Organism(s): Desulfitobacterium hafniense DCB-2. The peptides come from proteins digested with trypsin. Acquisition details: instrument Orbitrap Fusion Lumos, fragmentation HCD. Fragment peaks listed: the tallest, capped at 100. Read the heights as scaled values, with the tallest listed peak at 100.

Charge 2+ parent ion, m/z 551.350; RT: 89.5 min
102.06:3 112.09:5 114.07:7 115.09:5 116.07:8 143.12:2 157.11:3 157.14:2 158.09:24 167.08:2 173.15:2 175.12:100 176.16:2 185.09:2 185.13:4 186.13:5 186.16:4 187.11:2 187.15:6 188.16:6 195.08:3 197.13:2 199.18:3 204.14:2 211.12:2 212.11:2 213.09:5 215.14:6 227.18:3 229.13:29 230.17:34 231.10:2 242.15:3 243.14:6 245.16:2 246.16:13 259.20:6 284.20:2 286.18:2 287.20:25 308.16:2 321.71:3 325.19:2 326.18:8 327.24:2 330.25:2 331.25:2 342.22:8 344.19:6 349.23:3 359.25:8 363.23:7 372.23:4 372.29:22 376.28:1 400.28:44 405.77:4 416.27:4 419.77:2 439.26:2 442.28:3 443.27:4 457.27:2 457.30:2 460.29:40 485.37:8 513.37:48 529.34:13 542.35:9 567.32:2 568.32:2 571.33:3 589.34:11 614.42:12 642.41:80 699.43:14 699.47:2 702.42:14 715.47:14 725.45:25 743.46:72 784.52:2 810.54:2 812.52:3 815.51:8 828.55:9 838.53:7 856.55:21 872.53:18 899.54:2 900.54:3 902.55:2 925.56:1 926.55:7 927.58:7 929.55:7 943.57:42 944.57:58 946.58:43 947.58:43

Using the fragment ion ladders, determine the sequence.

Precursor at m/z 551.350 and 2+, hence neutral mass 1100.685 Da.

y series | from C-terminus | start H2O + H+ (19.018):
y1 175.12: +156.10 = R
y2 246.16: +71.04 = A
y3 359.25: +113.09 = L/I
y4 460.29: +101.04 = T
y5 589.34: +129.05 = E
y6 702.42: +113.08 = L/I
y7 815.51: +113.09 = L/I
From the last y ion to the intact peptide (MH+): 286.18 = G with the terminal +229.16

b series | from N-terminus | start H+ (1.007):
b1 287.20: +286.19 = G with the terminal +229.16
b2 400.28: +113.08 = L/I
b3 513.37: +113.09 = L/I
b4 642.41: +129.04 = E
b5 743.46: +101.05 = T
b6 856.55: +113.09 = L/I
b7 927.58: +71.03 = A
Spacing between the final b ion and MH+ minus water: 156.10 = R

The assignment is [+229.1629]-GLLETLAR, and calculation gives its mass as 1100.676 Da. The masses do not tell L from I, so that choice is not read from the ladders.

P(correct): 99%
Ion assignments:
* 175.12 = y1
* 642.41 = b4
* 743.46 = b5
* 513.37 = b3
* 400.28 = b2
* 460.29 = y4
* 230.17 = cleaved tag
* 229.13 = y2-NH3
* 725.45 = b5-H2O
* 287.20 = b1
* 158.09 = y1-NH3
* 372.29 = a2
* 856.55 = b6
* 702.42 = y6
* 715.47 = a5
* 246.16 = y2
* 614.42 = a4
* 589.34 = y5
* 542.35 = prec-H2O(2+)
* 828.55 = a6
* 342.22 = y3-NH3
* 326.18 = int. LET-H2O
* 485.37 = a3
* 359.25 = y3
* 815.51 = y7
* 838.53 = b6-H2O
* 927.58 = b7
* 344.19 = int. LET
* 187.15 = int. TL-CO
* 259.20 = a1
* 215.14 = int. TL
* 243.14 = int. LE
* 112.09 = Imm-R-NH3
* 213.09 = int. ET-H2O
* 443.27 = y4-NH3
* 185.13 = int. LA
* 157.11 = y1-H2O
* 571.33 = y5-H2O
* 102.06 = Imm-E
* 227.18 = int. LL
* 199.18 = int. LL-CO
* 442.28 = y4-H2O
* 157.14 = int. LA-CO
* 286.18 = int. TLA
* 231.10 = int. ET
* 197.13 = int. TL-H2O
* 457.27 = int. LLET